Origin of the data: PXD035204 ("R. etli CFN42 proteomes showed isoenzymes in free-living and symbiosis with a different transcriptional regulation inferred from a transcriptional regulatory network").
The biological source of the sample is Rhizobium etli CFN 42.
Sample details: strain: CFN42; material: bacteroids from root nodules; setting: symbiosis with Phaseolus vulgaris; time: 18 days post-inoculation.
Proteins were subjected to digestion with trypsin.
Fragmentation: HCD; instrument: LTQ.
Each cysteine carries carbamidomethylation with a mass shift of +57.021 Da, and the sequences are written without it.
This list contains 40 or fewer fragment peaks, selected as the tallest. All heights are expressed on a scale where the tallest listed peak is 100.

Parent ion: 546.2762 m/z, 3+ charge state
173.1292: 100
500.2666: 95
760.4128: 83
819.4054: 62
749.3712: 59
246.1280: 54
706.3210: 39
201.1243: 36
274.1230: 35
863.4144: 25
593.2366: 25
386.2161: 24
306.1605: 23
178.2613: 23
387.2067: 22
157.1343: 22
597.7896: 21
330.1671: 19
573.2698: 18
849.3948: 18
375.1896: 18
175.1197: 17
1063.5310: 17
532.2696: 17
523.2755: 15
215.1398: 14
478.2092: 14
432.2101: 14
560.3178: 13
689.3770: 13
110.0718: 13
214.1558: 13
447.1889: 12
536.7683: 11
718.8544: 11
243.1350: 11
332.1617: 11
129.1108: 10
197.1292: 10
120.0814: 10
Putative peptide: SIELMSLNPEHPNR [99%]
PTMs: none | Molecular formula: C69H113N21O23S | Precursor error: +1.8 ppm | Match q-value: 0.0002 | Source protein: Transcriptional regulator protein (RHE_CH00536, Q2KCT2) | Residues: 192-205 | Measured neutral mass: 1635.807 Da
What each peak is: y1 (175.1197), y3 (386.2161), y4 (523.2755), y6 (749.3712), y6++ (375.1896), y7 (863.4144), y7++ (432.2101), y9 (1063.5310), y9++ (532.2696), y10++ (597.7896), y12++ (718.8544), b2 (201.1243), b3 (330.1671), a2 (173.1292), imm H (110.0718)
Probably mixed in: CLLIDGDMR (2+, m/z 546.76): b2 (274.1230), y2 (306.1605), b3 (387.2067), y4 (478.2092), y5 (593.2366), y6 (706.3210), y7 (819.4054)